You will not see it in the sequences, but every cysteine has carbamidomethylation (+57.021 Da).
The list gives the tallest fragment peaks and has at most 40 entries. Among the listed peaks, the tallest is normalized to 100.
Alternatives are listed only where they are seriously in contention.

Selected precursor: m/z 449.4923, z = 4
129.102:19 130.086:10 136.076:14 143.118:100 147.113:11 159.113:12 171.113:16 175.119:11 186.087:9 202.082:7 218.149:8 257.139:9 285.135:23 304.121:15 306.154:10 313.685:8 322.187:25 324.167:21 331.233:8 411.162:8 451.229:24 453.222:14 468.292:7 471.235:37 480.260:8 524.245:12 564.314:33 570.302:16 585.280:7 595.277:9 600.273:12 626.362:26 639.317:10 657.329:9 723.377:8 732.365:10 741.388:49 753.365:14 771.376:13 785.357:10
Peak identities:
| m/z | ion |
|---|---|
| 147.113 | y1 |
| 218.149 | y2 |
| 331.233 | y3 |
| 468.292 | y4 |
| 626.362 | y6 |
| 313.685 | y6^2+ |
| 741.388 | y7 |
| 171.113 | b2 |
| 129.102 | y1-18 |
| 130.086 | y1-17 |
| 723.377 | y7-18 |
| 143.118 | a2 |
| 306.154 | SVH-18 internal |
| 324.167 | SVH internal |
| 411.162 | DGTH internal |
Candidate: GLSVHFVSNIDGTHLAK [0.99]
Mods: none
Elemental formula: C80H127N23O24
Monoisotopic mass: 1793.9424 Da
Mass error: -1.3 ppm
Matched intensity: 46%
Bond coverage: 7 of 16
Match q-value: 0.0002
Order not shown by the fragments: G1-L2, S3-I10, G12-T13
Another precursor seems to contribute: HFSVEGQLEFR, 3+, precursor 450.23. Ions: y1 175.119, b2 285.135, y2 322.187, y3 451.229, b4 471.235, y4 564.314, b5 600.273, b7 785.357

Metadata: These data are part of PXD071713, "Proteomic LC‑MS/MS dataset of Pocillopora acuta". Species of origin: Pocillopora acuta. Sample details: material: whole larvae (pool of 10); time: stage 4 settler. Enzymatic digestion was performed using trypsin. Data were collected with HCD fragmentation on Q Exactive HF.